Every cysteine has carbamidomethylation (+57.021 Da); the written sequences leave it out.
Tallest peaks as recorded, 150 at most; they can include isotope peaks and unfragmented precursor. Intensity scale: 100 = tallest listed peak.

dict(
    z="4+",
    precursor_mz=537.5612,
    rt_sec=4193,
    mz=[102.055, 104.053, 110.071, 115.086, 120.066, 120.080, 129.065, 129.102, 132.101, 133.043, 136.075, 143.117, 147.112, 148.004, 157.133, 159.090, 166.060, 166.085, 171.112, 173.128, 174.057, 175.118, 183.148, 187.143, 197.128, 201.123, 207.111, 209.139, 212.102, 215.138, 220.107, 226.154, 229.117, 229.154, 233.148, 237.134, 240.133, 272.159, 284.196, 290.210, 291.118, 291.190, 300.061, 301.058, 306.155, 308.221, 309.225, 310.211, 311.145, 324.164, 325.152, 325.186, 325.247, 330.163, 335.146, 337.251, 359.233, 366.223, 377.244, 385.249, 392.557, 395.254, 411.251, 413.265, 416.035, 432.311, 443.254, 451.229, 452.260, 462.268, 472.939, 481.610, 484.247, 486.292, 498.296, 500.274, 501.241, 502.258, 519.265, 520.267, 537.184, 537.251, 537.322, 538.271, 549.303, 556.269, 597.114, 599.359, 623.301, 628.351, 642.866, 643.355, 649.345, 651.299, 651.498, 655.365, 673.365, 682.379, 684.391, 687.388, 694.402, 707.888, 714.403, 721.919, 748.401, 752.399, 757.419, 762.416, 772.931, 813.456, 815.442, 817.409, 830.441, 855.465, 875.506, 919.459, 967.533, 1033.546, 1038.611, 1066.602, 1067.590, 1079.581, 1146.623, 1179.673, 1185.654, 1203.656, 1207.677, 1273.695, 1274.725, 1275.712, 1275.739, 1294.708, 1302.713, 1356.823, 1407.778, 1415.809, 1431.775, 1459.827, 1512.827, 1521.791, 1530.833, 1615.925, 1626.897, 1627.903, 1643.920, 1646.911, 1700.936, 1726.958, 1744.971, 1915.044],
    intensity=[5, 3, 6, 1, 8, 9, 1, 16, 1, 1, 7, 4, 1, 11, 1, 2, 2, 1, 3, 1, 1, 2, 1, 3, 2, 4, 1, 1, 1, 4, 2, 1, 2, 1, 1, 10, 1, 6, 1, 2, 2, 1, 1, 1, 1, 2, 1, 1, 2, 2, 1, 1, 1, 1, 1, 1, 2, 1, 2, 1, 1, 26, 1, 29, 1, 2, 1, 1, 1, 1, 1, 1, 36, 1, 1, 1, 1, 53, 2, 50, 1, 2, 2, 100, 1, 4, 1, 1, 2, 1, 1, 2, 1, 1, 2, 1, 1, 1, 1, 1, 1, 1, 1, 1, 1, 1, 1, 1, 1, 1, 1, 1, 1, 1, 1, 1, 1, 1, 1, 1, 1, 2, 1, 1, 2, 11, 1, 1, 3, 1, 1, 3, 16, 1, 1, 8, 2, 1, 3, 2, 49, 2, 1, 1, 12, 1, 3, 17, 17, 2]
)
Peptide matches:
  VHSKPAREQLGVLDITIGLT: confident, 99%
Chemical formula: C95H163N27O29; Theoretical neutral mass: 2146.2110 Da; Precursor mass error: +2.2 ppm; Matched intensity: 30%; Bond coverage: 14 of 19; Observed mass: 2146.216 Da
Peak annotations:
b14 1530.833
b16-H2O 1726.958
b16 1744.971
b12 1302.713
b15 1643.920
b11 1203.656
b2 237.134
y1 120.066
b13 1415.809
y3-H2O 272.159
imm. H 110.071
y1-H2O 102.055
y2-H2O 215.138
b14-H2O 1512.827
a12 1274.725
a15 1615.925
b12-NH3^2+ 643.355
b3 324.164
b11-H2O 1185.654
b18 1915.044
b10 1146.623
y5-H2O 486.292
y4-H2O 385.249
b15-H2O^2+ 813.456
b12-H2O^2+ 642.866
b15-NH3 1626.897
y7-H2O 714.403
a2 209.139
y2 233.148
b9 1033.546
b3-H2O 306.155
a12 isotope 1275.739
int DIT 330.163
b5 549.303
b14-NH3^2+ 757.419
b4 452.260
int IGL 284.196
b15-NH3 isotope 1627.903

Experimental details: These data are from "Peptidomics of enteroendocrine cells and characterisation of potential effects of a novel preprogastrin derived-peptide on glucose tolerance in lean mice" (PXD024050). organism=Mus musculus. Which protease was used? None; the peptides were measured undigested. The mass spectrometer was Q Exactive.